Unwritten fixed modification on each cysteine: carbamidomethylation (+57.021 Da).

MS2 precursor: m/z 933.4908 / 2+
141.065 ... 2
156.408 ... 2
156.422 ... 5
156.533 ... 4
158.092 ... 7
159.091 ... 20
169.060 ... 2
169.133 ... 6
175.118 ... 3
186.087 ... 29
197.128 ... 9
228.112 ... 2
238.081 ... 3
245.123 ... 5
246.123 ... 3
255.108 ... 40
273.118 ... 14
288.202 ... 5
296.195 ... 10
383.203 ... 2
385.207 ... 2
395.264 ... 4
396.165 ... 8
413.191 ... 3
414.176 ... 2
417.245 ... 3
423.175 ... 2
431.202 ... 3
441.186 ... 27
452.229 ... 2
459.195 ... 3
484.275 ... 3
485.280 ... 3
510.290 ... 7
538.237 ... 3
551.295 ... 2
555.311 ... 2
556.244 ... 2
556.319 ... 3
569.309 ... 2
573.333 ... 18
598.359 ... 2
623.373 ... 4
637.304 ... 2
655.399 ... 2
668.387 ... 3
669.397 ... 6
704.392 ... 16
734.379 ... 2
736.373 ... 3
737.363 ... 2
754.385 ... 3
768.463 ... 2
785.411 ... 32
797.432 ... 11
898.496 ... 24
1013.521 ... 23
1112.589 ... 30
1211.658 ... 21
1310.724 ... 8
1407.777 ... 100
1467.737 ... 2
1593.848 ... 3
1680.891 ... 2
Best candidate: NASWPVVVDLPDGVELR (99%)
Elemental formula: C84H132N22O26; Theoretical neutral mass: 1864.9683 Da; Error: -0.7 ppm; Cleavages seen: 13 of 16; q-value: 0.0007; Neutral mass: 1864.967 Da; Order taken from the database: N1-A2, P11-D12, G13-V14
Peak assignments:
158.092: a2
159.091: imm(W)
169.060: b2-NH3
169.133: internal PV-CO
175.118: y1
186.087: b2
197.128: internal PV
245.123: a3
255.108: b3-H2O
273.118: b3
288.202: y2
296.195: internal PVV
383.203: internal WPV
395.264: internal PVVV
417.245: y3
431.202: a4
441.186: b4-H2O
459.195: b4
510.290: internal PVVVD
538.237: b5-H2O
556.244: b5
573.333: y5
623.373: internal PVVVDL
637.304: b6-H2O
704.392: y13++
736.373: b7-H2O
737.363: b7-NH3
754.385: b7
785.411: y7
797.432: y14++
898.496: y8
1013.521: y9
1112.589: y10
1211.658: y11
1310.724: y12
1407.777: y13
1593.848: y14
1680.891: y15

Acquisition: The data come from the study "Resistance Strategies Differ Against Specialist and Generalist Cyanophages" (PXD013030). Proteolysis: trypsin. Instrument: Q Exactive, HCD.